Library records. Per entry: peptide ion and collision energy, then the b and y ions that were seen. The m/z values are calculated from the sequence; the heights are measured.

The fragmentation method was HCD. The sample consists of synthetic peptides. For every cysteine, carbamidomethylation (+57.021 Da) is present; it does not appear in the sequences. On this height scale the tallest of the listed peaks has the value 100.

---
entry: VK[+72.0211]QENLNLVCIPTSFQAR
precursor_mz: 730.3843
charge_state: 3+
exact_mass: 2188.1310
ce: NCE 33
mass_to_charge: [175.119,300.192,336.172,392.714,403.711,428.250,449.735,506.277,521.283,555.811,557.293,608.315,671.336,709.363,784.420,806.416,834.935,898.463,919.500,1011.547,1110.615]
h: [16,6,2,5,11,4,9,15,2,2,5,8,10,10,11,100,100,21,12,13,5]
annotation: ["y1","b2","b5^2+","b6^2+","y7^2+","b3","b7^2+","b8^2+","y4","b9^2+","b4","y5","b5","y6","b6","y7","b14^2+","b7","y8","b8","b9"]

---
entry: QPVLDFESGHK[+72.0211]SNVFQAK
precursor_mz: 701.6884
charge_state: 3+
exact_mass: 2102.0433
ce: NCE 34
mass_to_charge: [147.113,218.150,226.119,346.208,493.277,565.801,637.828,706.388,775.884,793.420,833.397,879.428,889.939,939.473,993.536,1130.595,1187.617,1274.649]
h: [100,96,87,37,70,18,37,19,81,83,53,23,45,20,76,23,14,22]
annotation: ["y1","y2","b2","y3","y4","y9^2+","y11^2+","y6","y13^2+","y7","y14^2+","b15^2+","y15^2+","y16^2+","y8","y9","y10","y11"]

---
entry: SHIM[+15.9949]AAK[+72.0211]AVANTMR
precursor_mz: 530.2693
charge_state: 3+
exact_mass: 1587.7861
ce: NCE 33
mass_to_charge: [175.119,225.098,243.112,261.129,306.159,314.150,338.182,346.181,407.207,414.208,449.726,485.218,521.250,556.255,592.287,627.292,691.356,762.393,827.408,898.445,962.509,1104.583]
h: [20,10,2,2,4,1,13,2,10,22,6,9,38,22,100,34,56,56,27,28,9,1]
annotation: ["y1","b2","b4^2+","y4^2+","y2","b6^2+","b3","y6^2+","y3","b7^2+","b8^2+","b4","y4","b5","y5","b6","y6","y7","b7","b8","y8","y10"]

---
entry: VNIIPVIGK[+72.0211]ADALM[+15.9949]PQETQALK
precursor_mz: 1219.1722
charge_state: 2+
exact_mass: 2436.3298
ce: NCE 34
mass_to_charge: [147.113,214.119,260.197,327.203,440.287,560.340,636.408,914.494,1061.530,1245.651,1360.678,1431.715,1688.852,1998.058]
h: [3,100,4,72,8,6,5,41,8,6,4,8,6,6]
annotation: ["y1","b2","y2","b3","b4","y5","b6","y8","y9","y11","y12","y13","y15","y18"]

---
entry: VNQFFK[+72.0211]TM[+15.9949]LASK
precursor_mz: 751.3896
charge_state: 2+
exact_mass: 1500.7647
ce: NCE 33
mass_to_charge: [147.113,214.119,234.145,305.182,342.177,418.266,565.301,666.349,866.465,1013.534,1160.602]
h: [72,93,88,65,74,21,24,100,77,82,43]
annotation: ["y1","b2","y2","y3","b3","y4","y5","y6","y7","y8","y9"]